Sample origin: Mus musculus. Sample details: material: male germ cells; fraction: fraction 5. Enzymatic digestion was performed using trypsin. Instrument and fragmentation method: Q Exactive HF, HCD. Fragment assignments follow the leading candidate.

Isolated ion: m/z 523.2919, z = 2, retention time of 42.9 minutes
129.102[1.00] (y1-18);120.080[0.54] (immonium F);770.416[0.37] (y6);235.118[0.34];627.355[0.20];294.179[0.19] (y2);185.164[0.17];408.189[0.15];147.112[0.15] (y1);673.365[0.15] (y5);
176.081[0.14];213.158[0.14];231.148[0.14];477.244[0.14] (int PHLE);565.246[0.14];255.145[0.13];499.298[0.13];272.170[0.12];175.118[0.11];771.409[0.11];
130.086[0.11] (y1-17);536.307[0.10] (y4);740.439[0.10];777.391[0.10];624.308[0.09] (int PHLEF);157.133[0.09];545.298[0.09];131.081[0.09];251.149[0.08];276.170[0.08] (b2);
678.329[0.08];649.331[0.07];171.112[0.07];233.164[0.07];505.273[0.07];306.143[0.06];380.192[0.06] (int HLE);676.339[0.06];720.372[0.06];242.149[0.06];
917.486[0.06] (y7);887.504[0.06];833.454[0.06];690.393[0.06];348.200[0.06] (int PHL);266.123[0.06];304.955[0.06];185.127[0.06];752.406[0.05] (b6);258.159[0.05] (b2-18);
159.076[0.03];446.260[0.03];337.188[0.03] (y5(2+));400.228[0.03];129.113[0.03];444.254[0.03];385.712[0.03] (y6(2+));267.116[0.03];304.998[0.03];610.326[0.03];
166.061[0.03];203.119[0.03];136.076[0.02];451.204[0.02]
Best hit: KFPHLEFK - near certain, 99%
Mods: none
Mass error: -6.1 ppm
Matched intensity: 46%
Protein match: Porphobilinogen deaminase (Hmbs, P22907)
Protein's organism: Mus musculus
Precursor neutral mass: 1044.569 Da
Looks chimeric with: HQGQNLLTMTTAPR, 3+, precursor 523.27. Ions: 175.12 is y1, 266.12 is b2, 272.17 is y2, 444.25 is y4, 451.20 is b4, 565.25 is b5, 676.34 is y6, 678.33 is b6, 777.39 is y7